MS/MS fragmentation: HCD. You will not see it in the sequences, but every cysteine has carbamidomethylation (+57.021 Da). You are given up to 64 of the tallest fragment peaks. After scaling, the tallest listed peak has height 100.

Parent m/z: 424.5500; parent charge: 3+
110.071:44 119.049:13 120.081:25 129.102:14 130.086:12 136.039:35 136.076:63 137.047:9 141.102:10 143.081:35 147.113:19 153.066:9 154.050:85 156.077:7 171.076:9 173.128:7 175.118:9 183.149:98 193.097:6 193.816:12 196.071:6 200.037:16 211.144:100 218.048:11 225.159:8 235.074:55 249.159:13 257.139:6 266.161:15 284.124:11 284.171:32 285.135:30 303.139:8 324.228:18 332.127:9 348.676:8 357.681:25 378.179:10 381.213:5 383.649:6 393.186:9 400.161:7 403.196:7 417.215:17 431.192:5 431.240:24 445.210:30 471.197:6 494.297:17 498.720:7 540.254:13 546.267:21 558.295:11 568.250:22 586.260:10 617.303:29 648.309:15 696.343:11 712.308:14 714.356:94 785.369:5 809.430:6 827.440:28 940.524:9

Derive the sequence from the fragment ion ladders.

The precursor has m/z 424.5500 and charge 3+, which gives a neutral mass of 1270.628 Da.

Reading the y ions from the C-terminus, with water plus a proton (19.018) as the start:
y1 147.113: +128.095 = K
y2 284.171: +137.058 = H
y3 431.240: +147.069 = F
y4 546.267: +115.027 = D
y5 617.303: +71.036 = A
y6 714.356: +97.053 = P
y7 827.440: +113.084 = L/I
y8 940.524: +113.084 = L/I
How far from the last y ion to MH+? 331.11 = an unresolved gap

b series (read from the N-terminus; start 1.007, a proton):
b2 235.074: +234.067 = possibly M(+15.99) + S
b3 332.127: +97.053 = P
b4 445.210: +113.083 = L/I
b5 558.295: +113.085 = L/I

Together the steps give [gap 234.067]PLLPADFHK, with each open stretch written as its mass. Leu and Ile weigh the same, so both are written L.

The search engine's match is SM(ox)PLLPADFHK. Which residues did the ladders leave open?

Gap 234.067 -> SM(ox) (234.067)
Its calculated mass is 1270.638 Da, and the precursor gives 1270.628.

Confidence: 90%
Ion assignments: 714.356: y6 | 235.074: b2 | 110.071: immonium H | 284.171: y2 | 445.210: b4 | 617.303: y5 | 827.440: y7 | 120.081: immonium F | 357.681: y6²⁺ | 431.240: y3 | 568.250: internal PADFH | 546.267: y4 | 147.113: y1 | 324.228: internal PLL | 417.215: a4 | 494.297: b5-CH4SO | 266.161: y2-H2O | 129.102: y1-H2O | 130.086: y1-NH3 | 696.343: y6-H2O | 284.124: internal PAD | 558.295: b5 | 940.524: y8 | 332.127: b3 | 171.076: b2-CH4SO | 348.676: y6-H2O²⁺ | 400.161: internal DFH | 809.430: y7-H2O | 471.197: internal ADFH | 381.213: b4-CH4SO | 431.192: internal PADF